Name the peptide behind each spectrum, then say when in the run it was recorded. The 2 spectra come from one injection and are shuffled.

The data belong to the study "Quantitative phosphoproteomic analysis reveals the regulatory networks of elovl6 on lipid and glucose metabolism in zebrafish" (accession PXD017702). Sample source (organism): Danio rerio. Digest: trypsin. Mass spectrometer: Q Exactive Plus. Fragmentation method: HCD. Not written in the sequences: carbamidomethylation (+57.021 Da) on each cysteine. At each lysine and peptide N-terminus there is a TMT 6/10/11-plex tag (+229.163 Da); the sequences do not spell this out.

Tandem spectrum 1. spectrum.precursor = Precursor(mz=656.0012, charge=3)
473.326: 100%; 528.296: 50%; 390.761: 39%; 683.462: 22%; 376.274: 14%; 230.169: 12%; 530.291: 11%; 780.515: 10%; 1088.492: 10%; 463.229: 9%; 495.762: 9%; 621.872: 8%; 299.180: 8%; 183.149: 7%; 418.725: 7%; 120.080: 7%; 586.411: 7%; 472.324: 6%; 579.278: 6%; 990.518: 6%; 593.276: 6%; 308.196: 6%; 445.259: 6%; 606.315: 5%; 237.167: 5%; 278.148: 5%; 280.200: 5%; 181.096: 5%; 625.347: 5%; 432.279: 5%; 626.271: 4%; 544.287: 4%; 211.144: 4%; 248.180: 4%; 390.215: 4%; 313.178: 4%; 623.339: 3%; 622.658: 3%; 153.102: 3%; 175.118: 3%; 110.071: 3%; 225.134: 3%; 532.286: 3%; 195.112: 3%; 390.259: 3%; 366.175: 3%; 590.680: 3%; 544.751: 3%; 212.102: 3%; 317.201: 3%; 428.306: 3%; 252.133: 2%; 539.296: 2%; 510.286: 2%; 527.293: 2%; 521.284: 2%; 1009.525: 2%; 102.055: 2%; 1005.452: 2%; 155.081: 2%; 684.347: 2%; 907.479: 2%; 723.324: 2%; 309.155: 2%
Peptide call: SQT(+79.97)PPGGAT(+79.97)PPIPK (confidence 0.99)
Ions assigned:
mz,ion
155.08,internal-PG
183.15,internal-PI-CO
195.11,internal-PP
211.14,internal-PI
212.10,internal-PGG
230.17,whole tag
237.17,y(2)++
252.13,internal-PPG
308.20,internal-PPI
309.16,internal-PPGG
317.20,b(1)
376.27,y(1)
390.76,y(5)++
432.28,y(6)-H3PO4++
445.26,b(2)
473.33,y(2)
528.30,b(3)-H3PO4
586.41,y(3)
621.87,y(11)-H3PO4++
623.34,p-H3PO4+++
625.35,b(4)-H3PO4
626.27,b(3)
683.46,y(4)
723.32,b(4)
780.52,y(5)
907.48,b(8)-H3PO4
1005.45,b(8)
1088.49,b(9)-H3PO4
RT: 34.8 min

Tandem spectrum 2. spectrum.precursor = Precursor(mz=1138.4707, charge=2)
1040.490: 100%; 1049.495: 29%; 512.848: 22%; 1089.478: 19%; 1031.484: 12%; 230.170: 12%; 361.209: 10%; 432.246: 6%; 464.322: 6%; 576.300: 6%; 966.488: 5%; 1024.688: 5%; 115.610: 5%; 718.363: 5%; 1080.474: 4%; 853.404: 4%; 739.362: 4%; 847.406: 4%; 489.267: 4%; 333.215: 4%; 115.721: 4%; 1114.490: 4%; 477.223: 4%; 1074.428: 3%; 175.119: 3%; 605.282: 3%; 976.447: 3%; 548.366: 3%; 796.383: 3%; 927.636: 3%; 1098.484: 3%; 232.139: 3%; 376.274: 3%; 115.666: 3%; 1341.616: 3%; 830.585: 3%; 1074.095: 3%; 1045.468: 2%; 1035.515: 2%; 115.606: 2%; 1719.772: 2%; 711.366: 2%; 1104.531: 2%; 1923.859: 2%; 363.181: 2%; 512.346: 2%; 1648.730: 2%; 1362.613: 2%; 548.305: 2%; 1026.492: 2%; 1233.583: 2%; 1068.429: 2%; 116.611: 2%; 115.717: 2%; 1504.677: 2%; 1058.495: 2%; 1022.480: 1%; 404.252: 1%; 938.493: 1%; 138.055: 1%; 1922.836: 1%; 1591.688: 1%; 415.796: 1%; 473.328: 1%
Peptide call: MAGSYGGLS(+79.97)S(+79.97)EELQNMGR (confidence 0.99)
Ions assigned:
mz,ion
175.12,y(1)
230.17,whole tag
232.14,y(2)
333.22,a(1)
361.21,b(1)
363.18,y(3)
404.25,a(2)
432.25,b(2)
477.22,y(4)
489.27,b(3)
548.31,a(4)
576.30,b(4)
605.28,y(5)
711.37,a(5)
718.36,y(6)
739.36,b(5)
796.38,b(6)
847.41,y(7)
853.40,b(7)
938.49,a(8)
966.49,b(8)
976.45,y(8)
1035.52,b(9)-H3PO4
1045.47,y(9)-H3PO4
1089.48,p-H3PO4++
RT: 42.8 min